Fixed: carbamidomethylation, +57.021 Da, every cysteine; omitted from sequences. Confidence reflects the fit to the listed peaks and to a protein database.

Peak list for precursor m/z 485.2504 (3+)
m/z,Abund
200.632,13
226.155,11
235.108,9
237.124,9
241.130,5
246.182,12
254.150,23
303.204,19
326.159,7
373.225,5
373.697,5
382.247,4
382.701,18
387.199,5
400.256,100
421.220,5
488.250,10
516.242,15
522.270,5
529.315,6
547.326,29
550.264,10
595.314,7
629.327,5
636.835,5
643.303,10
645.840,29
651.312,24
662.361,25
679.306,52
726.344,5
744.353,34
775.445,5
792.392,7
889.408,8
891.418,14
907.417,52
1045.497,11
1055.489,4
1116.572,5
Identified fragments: nothing assigned
Ranking: unidentified
Neutral mass: 1452.729 Da

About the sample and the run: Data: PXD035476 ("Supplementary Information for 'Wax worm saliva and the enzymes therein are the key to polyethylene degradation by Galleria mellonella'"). The sample material stems from Galleria mellonella. The study asks whether wax worm (Galleria mellonella larva) saliva and its enzymes oxidize and depolymerize polyethylene. Saliva proteins were profiled by shotgun proteomics, and fractions from size exclusion and ion exchange chromatography were analysed to narrow down candidate oxidases. Sample conditions: material: saliva; time: larva; medium: beeswax. Proteins were proteolysed with trypsin. Acquisition instrument: Q Exactive HF.